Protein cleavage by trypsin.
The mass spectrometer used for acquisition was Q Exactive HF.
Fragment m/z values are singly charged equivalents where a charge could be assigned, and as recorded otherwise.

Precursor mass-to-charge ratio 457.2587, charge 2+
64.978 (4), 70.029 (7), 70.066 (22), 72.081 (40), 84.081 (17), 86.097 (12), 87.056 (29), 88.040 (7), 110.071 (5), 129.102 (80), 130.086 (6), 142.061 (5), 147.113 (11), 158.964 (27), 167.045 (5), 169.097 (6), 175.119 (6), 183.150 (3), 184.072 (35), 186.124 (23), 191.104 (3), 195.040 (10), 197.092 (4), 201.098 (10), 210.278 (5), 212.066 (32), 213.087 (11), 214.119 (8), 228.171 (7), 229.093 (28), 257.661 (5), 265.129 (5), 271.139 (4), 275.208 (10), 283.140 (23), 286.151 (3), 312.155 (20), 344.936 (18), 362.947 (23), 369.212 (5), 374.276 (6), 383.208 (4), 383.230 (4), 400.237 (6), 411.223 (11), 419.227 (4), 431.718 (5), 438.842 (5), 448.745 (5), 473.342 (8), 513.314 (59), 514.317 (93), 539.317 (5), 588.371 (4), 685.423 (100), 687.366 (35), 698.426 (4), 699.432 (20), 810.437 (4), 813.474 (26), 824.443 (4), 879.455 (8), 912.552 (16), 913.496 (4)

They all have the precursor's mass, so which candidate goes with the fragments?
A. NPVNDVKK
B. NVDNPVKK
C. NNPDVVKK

The answer is C.

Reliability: 0.99
Fragment assignments:
147.113 y1
275.208 y2
374.276 y3
473.342 y4
588.371 y5
685.423 y6
400.237 y7(2+)
229.093 b2
129.102 y1-H2O
130.086 y1-NH3
212.066 b2-NH3
87.056 a1
201.098 a2
448.745 p-NH3(2+)
312.155 internal PDV
411.223 internal PDVV
539.317 internal PDVVK
70.066 P immonium
72.081 V immonium
84.081 K-NH3 immonium
88.040 D immonium